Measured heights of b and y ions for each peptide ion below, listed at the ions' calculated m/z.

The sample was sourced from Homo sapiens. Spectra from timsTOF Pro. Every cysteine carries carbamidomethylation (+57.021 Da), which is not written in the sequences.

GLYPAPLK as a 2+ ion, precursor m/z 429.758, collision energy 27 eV
<peaks>
mz: 260.197, int: 32 [y2];
mz: 357.250, int: 19 [y3];
mz: 428.287, int: 49 [y4];
mz: 431.229, int: 24 [b4];
mz: 525.340, int: 100 [y5];
mz: 599.319, int: 26 [b6];
mz: 688.403, int: 37 [y6]
</peaks>

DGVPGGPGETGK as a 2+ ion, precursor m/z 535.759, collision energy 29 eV
<peaks>
mz: 272.124, int: 4 [b3];
mz: 434.225, int: 8 [y4];
mz: 491.246, int: 8 [y5];
mz: 588.299, int: 23 [y6];
mz: 645.320, int: 15 [y7];
mz: 702.342, int: 40 [y8];
mz: 766.337, int: 4 [b9];
mz: 799.394, int: 100 [y9];
mz: 898.463, int: 7 [y10]
</peaks>

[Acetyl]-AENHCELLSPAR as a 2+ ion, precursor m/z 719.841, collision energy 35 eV
<peaks>
mz: 430.241, int: 100 [y4];
mz: 494.199, int: 90 [b4];
mz: 654.230, int: 60 [b5];
mz: 656.409, int: 82 [y6];
mz: 785.452, int: 42 [y7];
mz: 896.357, int: 54 [b7];
mz: 945.482, int: 54 [y8]
</peaks>